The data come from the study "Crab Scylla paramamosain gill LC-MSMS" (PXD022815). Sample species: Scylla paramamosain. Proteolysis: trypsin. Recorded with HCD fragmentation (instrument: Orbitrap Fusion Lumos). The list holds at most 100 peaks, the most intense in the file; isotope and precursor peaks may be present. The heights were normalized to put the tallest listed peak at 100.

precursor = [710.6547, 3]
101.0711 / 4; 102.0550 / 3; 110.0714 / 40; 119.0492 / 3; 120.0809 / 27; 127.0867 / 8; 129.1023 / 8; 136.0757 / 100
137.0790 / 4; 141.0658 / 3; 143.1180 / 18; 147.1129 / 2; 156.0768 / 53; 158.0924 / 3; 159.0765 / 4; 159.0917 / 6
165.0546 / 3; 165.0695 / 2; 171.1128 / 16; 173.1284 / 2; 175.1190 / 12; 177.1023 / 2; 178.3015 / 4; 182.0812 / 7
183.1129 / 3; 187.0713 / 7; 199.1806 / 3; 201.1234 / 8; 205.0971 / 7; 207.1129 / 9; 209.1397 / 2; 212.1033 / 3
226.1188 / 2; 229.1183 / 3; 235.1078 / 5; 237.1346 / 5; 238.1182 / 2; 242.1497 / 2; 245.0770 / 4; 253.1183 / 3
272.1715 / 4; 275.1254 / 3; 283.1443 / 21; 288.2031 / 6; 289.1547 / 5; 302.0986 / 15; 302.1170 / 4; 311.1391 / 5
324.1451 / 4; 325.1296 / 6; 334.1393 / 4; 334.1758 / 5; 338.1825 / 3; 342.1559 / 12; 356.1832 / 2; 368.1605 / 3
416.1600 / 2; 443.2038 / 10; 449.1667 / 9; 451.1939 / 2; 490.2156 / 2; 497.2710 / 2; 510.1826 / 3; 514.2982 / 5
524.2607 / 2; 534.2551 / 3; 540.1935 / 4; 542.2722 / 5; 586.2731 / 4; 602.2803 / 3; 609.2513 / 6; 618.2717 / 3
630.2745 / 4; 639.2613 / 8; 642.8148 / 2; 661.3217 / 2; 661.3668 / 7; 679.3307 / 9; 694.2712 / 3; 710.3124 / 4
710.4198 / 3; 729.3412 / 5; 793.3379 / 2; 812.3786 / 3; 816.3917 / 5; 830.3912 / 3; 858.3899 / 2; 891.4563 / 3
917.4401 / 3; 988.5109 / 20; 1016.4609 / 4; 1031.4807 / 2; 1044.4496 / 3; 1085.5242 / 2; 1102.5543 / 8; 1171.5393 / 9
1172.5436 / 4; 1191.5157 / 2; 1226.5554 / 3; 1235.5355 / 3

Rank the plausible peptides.
VAYFGEDIGM(ox)NTHHVTWH
Estimated confidence: high, 99%
Alternative assignments: none found

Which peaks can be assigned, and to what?
102.0550 -> E immonium | 110.0714 -> H immonium | 120.0809 -> F immonium | 136.0757 -> Y immonium | 137.0790 -> Y immonium isotope | 143.1180 -> a2 | 156.0768 -> y1 | 159.0765 -> GE-CO internal | 159.0917 -> W immonium | 171.1128 -> b2 | 173.1284 -> VT-CO internal | 177.1023 -> FG-CO internal | 183.1129 -> VT-H2O internal | 187.0713 -> GE internal | 201.1234 -> VT internal | 205.0971 -> FG internal | 207.1129 -> AY-CO internal | 209.1397 -> HV-CO internal | 229.1183 -> DI internal | 235.1078 -> AY internal | 237.1346 -> HV internal | 245.0770 -> ED internal | 275.1254 -> HH internal | 283.1443 -> YF-CO internal | 302.0986 -> GED internal | 311.1391 -> YF internal | 324.1451 -> y2-H2O | 334.1393 -> FGE internal | 334.1758 -> b3 | 338.1825 -> HVT internal | 342.1559 -> y2 | 368.1605 -> YFG internal | 443.2038 -> y3 | 449.1667 -> FGED internal | 490.2156 -> NTHH internal | 524.2607 -> y4-H2O | 542.2722 -> y4 | 586.2731 -> y10-CH4SO++ | 618.2717 -> y10++ | 661.3217 -> y5-H2O | 679.3307 -> y5 | 816.3917 -> y6 | 917.4401 -> y7 | 1031.4807 -> y8 | 1171.5393 -> y10-CH4SO | 1172.5436 -> y10-CH4SO isotope | 1235.5355 -> y10

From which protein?
Tyrosinase copper-binding domain-containing protein (O3P69_015331, A0AAW0T4M2), residues 233 to 250 (other genes whose proteins hold it: 6).

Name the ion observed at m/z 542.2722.
The identity of the m/z 542.2722 peak is y4: the last 4 residues (VTWH), charge 1+.

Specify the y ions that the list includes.
y1, y2, y3, y4, y5, y6, y7, y8 and y10.

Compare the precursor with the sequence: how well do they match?
Compared with the calculated m/z (710.6548), the error amounts to -0.1 ppm.